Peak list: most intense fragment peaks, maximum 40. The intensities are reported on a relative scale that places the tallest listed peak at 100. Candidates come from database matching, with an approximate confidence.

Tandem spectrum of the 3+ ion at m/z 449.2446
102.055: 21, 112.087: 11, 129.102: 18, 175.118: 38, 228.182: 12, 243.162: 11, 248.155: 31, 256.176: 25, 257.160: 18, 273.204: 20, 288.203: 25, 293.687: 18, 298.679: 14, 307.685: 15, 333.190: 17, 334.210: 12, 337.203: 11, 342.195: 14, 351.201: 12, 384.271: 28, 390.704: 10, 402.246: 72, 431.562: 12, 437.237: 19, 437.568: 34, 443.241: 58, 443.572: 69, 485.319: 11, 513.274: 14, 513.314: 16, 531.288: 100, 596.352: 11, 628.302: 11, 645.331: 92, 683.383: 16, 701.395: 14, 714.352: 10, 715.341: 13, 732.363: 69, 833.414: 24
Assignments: y_1 +R = 175.12; y_2 +L = 288.20; y_3 +N = 402.25; y_4 +E = 531.29; y_5 +N = 645.33; y_6 +S = 732.36; y_7 +T = 833.41; b_2 +RV = 256.18; b_3 +K = 384.27; b_4 +E = 513.31; b_4^2 = 257.16; b_5^2 +T = 307.69; b_6 +S = 701.40; b_6^2 = 351.20; y_4-H2O = 513.27; y_5-NH3 = 628.30; y_6-H2O = 714.35; y_6-NH3 = 715.34; b_4-H2O^2 = 248.16; b_5-H2O = 596.35; b_5-H2O^2 = 298.68; b_6-H2O = 683.38; b_6-H2O^2 = 342.20; a_2 = 228.18; a_4 = 485.32; p-H2O^3 = 443.24; p-NH3^3 = 443.57; immonium E = 102.06; immonium R-NH3 = 112.09
Proposed sequence: RVKETSNENLR (prob. 99%)
Formula: C54H96N20O20 | Error: +0.7 ppm | Source protein: Centromere protein F (CENPF, P49454) | Protein positions: 1775-1785 | Protein's organism: Homo sapiens | Observed mass: 1344.712 Da | Residues the ladder does not order: R1-V2

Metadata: The origin of the sample is Homo sapiens. Sample details: strain: HCC1143; material: cells; extract: HLA class I bound peptides (immunoprecipitation); method: Q Exactive. Fragmentation by HCD.